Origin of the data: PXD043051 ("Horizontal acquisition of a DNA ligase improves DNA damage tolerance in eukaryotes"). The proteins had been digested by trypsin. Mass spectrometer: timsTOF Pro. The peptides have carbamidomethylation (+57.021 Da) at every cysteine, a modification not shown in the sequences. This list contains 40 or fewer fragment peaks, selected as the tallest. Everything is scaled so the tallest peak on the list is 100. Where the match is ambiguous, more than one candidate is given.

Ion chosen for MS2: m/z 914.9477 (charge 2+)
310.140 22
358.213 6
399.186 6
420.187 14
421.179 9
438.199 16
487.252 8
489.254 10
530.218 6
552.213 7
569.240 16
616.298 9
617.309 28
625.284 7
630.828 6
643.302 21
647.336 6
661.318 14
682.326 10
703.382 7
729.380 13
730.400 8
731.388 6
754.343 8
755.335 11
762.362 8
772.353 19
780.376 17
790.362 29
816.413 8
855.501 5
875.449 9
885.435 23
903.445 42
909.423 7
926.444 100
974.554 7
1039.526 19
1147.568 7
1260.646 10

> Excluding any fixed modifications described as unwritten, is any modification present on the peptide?
Negative.

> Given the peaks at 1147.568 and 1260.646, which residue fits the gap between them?
Gap 113.078: leucine or isoleucine (L/I), residue mass 113.084.

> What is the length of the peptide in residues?
15 residues long.

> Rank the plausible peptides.
EISSPEFLPFLMQYQ (99%)

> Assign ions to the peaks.
| m/z | ion |
|---|---|
| 310.140 | y2 |
| 438.199 | y3 |
| 569.240 | y4 |
| 682.326 | y5 |
| 926.444 | y7 |
| 1039.526 | y8 |
| 790.362 | b7 |
| 903.445 | b8 |
| 1147.568 | b10 |
| 1260.646 | b11 |
| 420.187 | y3-H2O |
| 552.213 | y4-NH3 |
| 909.423 | y7-NH3 |
| 399.186 | b4-H2O |
| 625.284 | b6-H2O |
| 772.353 | b7-H2O |
| 885.435 | b8-H2O |
| 875.449 | a8 |
| 358.213 | FLP internal |
| 487.252 | PEFL internal |
| 489.254 | PFLM internal |
| 617.309 | PFLMQ internal |
| 780.376 | PFLMQY internal |

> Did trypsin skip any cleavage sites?
Count: 0.

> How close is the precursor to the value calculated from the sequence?
A theoretical m/z of 914.9449 puts the error at +3.0 ppm.

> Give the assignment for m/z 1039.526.
That peak, m/z 1039.526, is y8: the last 8 residues (LPFLMQYQ), charge 1+.